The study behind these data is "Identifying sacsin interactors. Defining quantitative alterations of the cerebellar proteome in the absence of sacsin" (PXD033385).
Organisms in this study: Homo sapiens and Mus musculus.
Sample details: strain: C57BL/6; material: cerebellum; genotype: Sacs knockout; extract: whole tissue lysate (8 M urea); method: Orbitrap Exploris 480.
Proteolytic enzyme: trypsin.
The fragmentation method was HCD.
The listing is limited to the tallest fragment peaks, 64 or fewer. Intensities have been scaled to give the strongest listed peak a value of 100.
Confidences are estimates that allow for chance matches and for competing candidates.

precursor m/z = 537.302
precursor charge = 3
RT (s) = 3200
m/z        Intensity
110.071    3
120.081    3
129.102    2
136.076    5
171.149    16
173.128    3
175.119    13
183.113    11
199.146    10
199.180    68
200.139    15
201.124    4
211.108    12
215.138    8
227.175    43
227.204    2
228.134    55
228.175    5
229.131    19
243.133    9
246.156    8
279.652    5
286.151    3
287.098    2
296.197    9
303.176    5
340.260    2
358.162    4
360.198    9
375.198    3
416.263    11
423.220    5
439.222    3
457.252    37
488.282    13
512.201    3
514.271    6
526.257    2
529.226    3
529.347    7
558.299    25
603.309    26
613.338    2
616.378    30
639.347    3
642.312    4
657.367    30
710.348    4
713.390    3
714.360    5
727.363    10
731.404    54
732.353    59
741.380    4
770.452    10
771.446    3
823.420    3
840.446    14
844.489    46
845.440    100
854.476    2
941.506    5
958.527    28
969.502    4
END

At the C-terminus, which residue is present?
R, arginine.

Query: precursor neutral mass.
The m/z less the proton mass (1.00728), all multiplied by 3, is 1608.884 Da.

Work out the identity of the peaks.
175.12 y1 +R; 303.18 y3 +AG; 360.20 y4 +G; 457.25 y5 +P; 229.13 y5 2+; 558.30 y6 +T; 279.65 y6 2+; 657.37 y7 +V; 770.45 y8 +L; 199.15 b2 +VV; 727.36 b7; 840.45 b8 +L; 286.15 y3-NH3; 823.42 b8-NH3; 171.15 a2; 287.10 int(DGN); 358.16 int(LED)

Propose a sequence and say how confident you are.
{"VVLEDGNLLVTPGAGR": "very strong, 98%"}
Further peaks fit a co-eluting peptide: LLIEDLEAR (2+, m/z 536.30): 227.18 b2; 246.16 y2; 340.26 b3; 375.20 y3; 488.28 y4; 603.31 y5; 732.35 y6; 845.44 y7